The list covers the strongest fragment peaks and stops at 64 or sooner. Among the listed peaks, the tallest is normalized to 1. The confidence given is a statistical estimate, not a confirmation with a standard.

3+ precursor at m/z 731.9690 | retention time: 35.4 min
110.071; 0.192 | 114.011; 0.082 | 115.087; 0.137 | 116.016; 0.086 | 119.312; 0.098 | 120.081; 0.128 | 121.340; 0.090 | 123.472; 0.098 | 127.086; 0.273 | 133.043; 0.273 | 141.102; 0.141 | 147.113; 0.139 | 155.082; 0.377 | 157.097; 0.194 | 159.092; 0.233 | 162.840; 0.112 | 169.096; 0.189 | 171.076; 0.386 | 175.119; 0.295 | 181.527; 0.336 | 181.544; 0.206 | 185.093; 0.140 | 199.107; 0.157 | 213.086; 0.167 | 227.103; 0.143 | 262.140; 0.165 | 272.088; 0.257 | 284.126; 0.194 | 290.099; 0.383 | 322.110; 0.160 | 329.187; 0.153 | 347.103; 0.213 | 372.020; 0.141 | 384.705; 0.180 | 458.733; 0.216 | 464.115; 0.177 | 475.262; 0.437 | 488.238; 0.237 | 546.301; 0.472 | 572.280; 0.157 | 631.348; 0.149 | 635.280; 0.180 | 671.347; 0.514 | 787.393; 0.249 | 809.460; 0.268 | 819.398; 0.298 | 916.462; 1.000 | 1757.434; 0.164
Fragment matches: 175.119 -> y1+ +R; 475.262 -> y4+ +SVN; 546.301 -> y5+ +A; 819.398 -> y7+ +SW; 916.462 -> y8+ +P; 458.733 -> y8++; 290.099 -> b3+ +SSD; 272.088 -> b3-H2O+; 347.103 -> internal-C[+57.0215]AD; 133.043 -> C(cam) immonium; 159.092 -> W immonium
Matches: {"SSDVC[+57.0215]ADC[+57.0215]NGPDPSWASVNR": "fairly high"}
PTMs: carbamidomethylation on C5 and carbamidomethylation on C8; Molecular formula: C87H132N28O35S2; Theoretical neutral mass: 2192.8851 Da; Error: +0.0 ppm; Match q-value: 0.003; From protein: ARF GTPase-activating protein GIT2 (Git2, Q9JLQ2); Taxon: Mus musculus; Neutral mass: 2192.885 Da; Residues the ladder does not order: S1-D3, V4-D12, S14-W15, S17-N19

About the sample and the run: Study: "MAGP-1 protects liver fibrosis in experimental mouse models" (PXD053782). Source organism: Mus musculus. Experimental condition: material: liver extracellular matrix scaffold; genotype: wild type (Mfap2+/+ littermate); treatment: carbon tetrachloride (CCl4) injection; time: 8 weeks of CCl4; extract: decellularized insoluble matrix, in-solution digest. Digestion protease: trypsin. Peptides were fragmented with HCD and the spectra were recorded on LTQ Orbitrap Elite.